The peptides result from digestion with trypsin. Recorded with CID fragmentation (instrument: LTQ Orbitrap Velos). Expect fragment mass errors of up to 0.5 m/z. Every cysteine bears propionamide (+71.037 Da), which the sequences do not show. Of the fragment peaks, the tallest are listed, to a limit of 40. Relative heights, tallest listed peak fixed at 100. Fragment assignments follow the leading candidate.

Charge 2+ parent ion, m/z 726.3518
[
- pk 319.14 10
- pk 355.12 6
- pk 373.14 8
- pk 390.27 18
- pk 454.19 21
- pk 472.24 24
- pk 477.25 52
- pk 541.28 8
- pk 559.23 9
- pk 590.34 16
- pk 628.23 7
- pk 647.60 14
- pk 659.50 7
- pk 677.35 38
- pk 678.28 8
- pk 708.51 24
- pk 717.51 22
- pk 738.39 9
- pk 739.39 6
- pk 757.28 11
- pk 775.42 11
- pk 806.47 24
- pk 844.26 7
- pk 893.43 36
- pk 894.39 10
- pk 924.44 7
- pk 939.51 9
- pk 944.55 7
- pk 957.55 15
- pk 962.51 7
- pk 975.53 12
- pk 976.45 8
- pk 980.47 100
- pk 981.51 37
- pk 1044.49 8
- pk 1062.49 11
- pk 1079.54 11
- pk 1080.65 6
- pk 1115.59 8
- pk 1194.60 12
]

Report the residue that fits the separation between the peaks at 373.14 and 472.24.
The gap comes to 99.10. The residue that fits is valine (V), residue mass 99.07.

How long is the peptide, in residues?
15 residues long.

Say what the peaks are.
  319.14 y3
  355.12 b4-H2O
  373.14 b4
  390.27 y4
  454.19 b5-H2O
  472.24 b5
  477.25 y5
  541.28 b6-H2O
  559.23 b6
  590.34 y6
  628.23 b7-H2O
  647.60 y13(2+)
  659.50 y7-H2O
  677.35 y7
  678.28 y7+i
  717.51 parent-H2O(2+)
  757.28 b8-H2O
  775.42 b8
  806.47 y8
  844.26 b9-H2O
  893.43 y9
  894.39 y9+i
  957.55 b10-H2O
  962.51 y10-H2O
  975.53 b10
  976.45 b10+i
  980.47 y10
  981.51 y10+i
  1044.49 b11-H2O
  1062.49 b11
  1079.54 y11
  1080.65 y11+i
  1115.59 b12-H2O
  1194.60 y12

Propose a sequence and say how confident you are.
  GTVDVSSESLSAGSR, probability 0.99

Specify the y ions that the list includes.
y3, y4, y5, y6, y7, y8, y9, y10, y11, y12 and y13.